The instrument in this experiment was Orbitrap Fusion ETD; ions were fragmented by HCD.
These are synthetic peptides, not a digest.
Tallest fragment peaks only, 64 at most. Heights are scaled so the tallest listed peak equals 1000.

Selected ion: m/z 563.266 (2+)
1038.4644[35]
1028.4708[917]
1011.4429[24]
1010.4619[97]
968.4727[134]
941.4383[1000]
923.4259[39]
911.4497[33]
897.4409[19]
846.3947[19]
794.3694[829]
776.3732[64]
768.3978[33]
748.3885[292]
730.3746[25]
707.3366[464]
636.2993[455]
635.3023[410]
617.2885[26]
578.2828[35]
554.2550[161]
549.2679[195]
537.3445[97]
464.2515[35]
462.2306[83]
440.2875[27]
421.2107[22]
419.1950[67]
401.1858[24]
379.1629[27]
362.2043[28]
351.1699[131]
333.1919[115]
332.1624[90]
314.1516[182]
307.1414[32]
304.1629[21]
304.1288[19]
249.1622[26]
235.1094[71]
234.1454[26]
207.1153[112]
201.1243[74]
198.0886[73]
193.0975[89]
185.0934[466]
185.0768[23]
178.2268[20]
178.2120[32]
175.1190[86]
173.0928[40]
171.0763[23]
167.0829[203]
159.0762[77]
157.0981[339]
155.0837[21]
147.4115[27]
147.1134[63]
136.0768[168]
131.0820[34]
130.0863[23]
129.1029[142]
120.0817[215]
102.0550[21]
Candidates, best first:
1. PSFSASSEGTR (prob. 0.99)
Modifications: none | Formula: C46H72N14O19 | Calculated mass: 1124.5098 Da | Cleavages seen: 9 of 10 | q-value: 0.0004 | Peptide ends: one end was not made by the enzyme
Fragment assignments:
y9	941.4383
y10	1028.4708
y8	794.3694
b2	185.0934
y7	707.3366
y6	636.2993
a2	157.0981
imm F	120.0817
b2-H2O	167.0829
y5	549.2679
b3-H2O	314.1516
precursor-H2O(2+)	554.2550
y3	333.1919
internal SF-CO	207.1153
y10-H2O	1010.4619
b3	332.1624
y1	175.1190
y4	462.2306
internal SA	159.0762
internal SF	235.1094
b4	419.1950
y9-H2O	923.4259
internal SA-CO	131.0820
b4-H2O	401.1858
y10-NH3	1011.4429
imm E	102.0550